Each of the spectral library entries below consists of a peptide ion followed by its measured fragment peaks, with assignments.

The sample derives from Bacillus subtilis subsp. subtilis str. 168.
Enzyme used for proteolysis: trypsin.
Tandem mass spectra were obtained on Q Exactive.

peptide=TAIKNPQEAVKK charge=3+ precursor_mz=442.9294
101.071,113 "Imm-Q"
104.053,22
110.072,38
127.087,37
129.103,1000 "y1-H2O"
130.087,60 "y1-NH3"
136.077,22
138.091,28
143.118,167 "int(AV-CO)"
145.097,791 "a2"
147.113,137 "y1"
157.134,57
171.113,66 "int(AV)"
173.093,310 "b2"
173.128,93
175.119,30
198.125,24 "int(PQ-CO)"
201.124,52
211.367,135
226.119,55 "int(PQ)"
240.132,22
242.187,89 "int(IK)"
243.144,22 "int(KN)"
275.208,73 "y2"
304.840,32
356.229,78 "int(IKN)"
385.705,38
400.235,22 "y7^2"
445.312,53 "y4"
497.309,38
521.304,38 "y9^2"
528.322,24 "b5"
574.351,74 "y5"
682.365,29
683.365,83
685.388,32 "y6-NH3"
769.397,33
770.399,264
799.464,223 "y7"
913.508,160 "y8"
How sure: secure, 99%